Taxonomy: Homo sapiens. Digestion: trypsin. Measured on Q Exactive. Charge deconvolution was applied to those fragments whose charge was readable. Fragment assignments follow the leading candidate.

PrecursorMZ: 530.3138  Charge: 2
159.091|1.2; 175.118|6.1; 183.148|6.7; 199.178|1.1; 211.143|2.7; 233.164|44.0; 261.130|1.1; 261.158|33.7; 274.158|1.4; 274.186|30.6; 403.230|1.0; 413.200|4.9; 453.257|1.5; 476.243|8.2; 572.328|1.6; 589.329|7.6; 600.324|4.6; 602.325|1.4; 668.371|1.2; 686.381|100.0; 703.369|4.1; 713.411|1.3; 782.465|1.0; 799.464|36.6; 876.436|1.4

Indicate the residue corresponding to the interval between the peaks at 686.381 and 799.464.
Difference 113.083, in line with leucine or isoleucine (L/I) (residue mass 113.084).

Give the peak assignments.
686.381 = y6, 233.164 = a2, 799.464 = y7, 261.158 = b2, 274.186 = y2, 476.243 = y4, 589.329 = y5, 183.148 = int. LP-CO, 175.118 = y1, 413.200 = int. PISD, 211.143 = int. LP, 668.371 = y6-H2O

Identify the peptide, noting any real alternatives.
#1 FILPISDVR [near certain]

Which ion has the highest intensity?
You are looking at y6 at m/z 686.381, which corresponds to the last 6 residues (PISDVR), charge 1+.

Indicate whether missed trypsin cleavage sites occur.
It has none.

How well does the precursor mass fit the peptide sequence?
The theoretical m/z is 530.3135, which gives an error of +0.6 ppm.

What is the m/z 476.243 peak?
What appears at m/z 476.243 is y4, namely the last 4 residues (SDVR), charge 1+.